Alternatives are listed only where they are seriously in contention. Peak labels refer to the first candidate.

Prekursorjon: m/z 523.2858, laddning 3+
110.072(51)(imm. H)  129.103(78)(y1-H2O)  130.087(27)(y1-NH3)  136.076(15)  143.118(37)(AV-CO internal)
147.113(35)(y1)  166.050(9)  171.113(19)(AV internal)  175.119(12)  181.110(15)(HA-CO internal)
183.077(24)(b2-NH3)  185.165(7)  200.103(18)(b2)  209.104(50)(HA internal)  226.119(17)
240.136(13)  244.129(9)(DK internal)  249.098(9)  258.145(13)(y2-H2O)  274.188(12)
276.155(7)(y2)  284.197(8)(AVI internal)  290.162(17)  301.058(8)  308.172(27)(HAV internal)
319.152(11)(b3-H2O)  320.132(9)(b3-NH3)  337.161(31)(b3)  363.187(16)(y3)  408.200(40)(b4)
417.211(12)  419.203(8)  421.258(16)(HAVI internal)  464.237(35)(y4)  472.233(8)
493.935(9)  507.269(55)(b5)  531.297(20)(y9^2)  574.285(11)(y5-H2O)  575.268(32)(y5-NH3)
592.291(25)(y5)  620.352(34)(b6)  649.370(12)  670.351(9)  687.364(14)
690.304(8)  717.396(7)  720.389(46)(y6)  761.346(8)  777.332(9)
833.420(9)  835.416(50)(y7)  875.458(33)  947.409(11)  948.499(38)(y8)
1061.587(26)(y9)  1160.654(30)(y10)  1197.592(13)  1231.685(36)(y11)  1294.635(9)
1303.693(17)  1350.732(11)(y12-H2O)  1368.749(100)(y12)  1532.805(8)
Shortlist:
#1 AQHAVILDKQTSEK (prob. 0.99)
PTMs: none | Calculated monoisotopic mass: 1566.8366 Da | Precursor mass error: -0.6 ppm | Backbone bonds with an ion: 12 of 13 | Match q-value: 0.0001 | Measured neutral mass: 1566.836 Da

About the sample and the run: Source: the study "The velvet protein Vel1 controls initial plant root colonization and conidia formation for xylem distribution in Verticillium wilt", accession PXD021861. Derived from Verticillium dahliae JR2. Sample details: strain: JR2; material: mycelium; medium: potato dextrose medium; time: 72 h growth; extract: GFP-Trap affinity pull-down. Digest: trypsin. Data acquired on Q Exactive HF. The peak lists were processed by MaxQuant, which moves fragments of known charge to their 1+ m/z.